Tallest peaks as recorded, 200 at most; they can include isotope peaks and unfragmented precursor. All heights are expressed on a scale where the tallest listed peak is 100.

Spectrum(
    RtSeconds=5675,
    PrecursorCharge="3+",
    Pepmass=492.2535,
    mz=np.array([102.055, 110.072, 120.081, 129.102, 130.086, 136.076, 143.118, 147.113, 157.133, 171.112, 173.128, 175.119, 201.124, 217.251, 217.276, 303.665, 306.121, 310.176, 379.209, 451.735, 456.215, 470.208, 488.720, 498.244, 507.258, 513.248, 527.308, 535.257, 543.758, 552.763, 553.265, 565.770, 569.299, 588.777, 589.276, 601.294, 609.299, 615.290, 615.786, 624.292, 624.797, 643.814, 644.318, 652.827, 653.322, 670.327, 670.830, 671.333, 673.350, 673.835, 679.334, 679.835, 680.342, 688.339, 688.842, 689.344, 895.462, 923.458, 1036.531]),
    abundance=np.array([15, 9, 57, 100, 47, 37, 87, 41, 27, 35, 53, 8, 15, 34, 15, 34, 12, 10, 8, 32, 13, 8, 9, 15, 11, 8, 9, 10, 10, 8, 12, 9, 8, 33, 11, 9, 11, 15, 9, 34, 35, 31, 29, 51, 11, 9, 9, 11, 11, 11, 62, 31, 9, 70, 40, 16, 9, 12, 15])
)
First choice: VASISDLQSILYK with a calcium ion in place of two protons (+37.947 Da); the site is not settled [90%]
Protein: Trypsin-like peptidase domain-containing protein (IGS65_007600, A0AAX1K1I7)
Position in protein: 357-369
Species: Streptococcus mutans
Observed mass: 1473.739 Da
Peak identities:
- 129.102: y1-H2O
- 143.118: a2
- 688.339: y12 2+
- 679.334: y12-H2O 2+
- 173.128: int SI-CO
- 652.827: y11 2+
- 130.086: y1-NH3
- 147.113: y1
- 688.842: y12 2+ M+1
- 136.076: Imm-Y
- 171.112: b2
- 679.835: y12-H2O 2+ M+1
- 643.814: y11-H2O 2+
- 644.318: y11-H2O 2+ M+1
- 689.344: y12 2+ M+2
- 201.124: int SI
- 609.299: y10 2+
- 310.176: y2
- 543.758: y9-H2O 2+
- 680.342: y12-H2O 2+ M+2
- 552.763: y9 2+

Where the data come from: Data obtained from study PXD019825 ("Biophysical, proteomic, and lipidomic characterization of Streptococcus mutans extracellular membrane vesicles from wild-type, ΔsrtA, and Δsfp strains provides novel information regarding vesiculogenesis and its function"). Organism(s): Streptococcus mutans serotype C. Experimental condition: material: cytoplasmic membrane; medium: Terleckyj defined medium; genotype: wild type. enzyme=trypsin. Tandem mass spectra were obtained on Q Exactive HF.